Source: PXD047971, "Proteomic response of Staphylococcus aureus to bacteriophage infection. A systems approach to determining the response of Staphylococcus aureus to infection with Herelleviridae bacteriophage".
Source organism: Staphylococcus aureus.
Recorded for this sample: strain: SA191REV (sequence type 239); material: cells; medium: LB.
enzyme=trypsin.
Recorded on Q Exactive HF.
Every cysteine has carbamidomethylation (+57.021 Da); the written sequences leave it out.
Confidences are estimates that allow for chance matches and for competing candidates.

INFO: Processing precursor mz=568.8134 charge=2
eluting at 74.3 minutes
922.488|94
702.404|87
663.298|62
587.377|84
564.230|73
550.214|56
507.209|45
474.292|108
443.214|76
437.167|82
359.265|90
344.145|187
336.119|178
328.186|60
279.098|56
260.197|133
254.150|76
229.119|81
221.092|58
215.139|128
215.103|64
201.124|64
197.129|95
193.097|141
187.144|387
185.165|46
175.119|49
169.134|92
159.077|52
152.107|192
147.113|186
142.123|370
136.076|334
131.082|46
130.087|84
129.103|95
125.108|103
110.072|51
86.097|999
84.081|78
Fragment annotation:
y1: 147.113
y2: 260.197
y3: 359.265
y4: 474.292
y5: 587.377
y6: 702.404
y8: 922.488
b2: 215.139
y1-H2O: 129.103
y1-NH3: 130.087
b2-H2O: 197.129
b3-H2O: 254.150
a2: 187.144
int(TG-CO): 131.082
int(TG): 159.077
int(GY-CO): 193.097
int(DI-CO): 201.124
int(DV): 215.103
int(GY): 221.092
int(DI): 229.119
int(YD): 279.098
int(IDV): 328.186
int(GYD): 336.119
int(DID): 344.145
int(TGYD): 437.167
int(DIDV): 443.214
int(YDID): 507.209
imm K-NH3: 84.081
imm L/I: 86.097
imm Y: 136.076
Proposed peptides:
1. LTGYDIDVIK: firm
Mods: none
Molecular formula: C52H85N11O17
Mass error: -0.2 ppm
Matched intensity: 80%
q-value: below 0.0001
Measured neutral mass: 1135.612 Da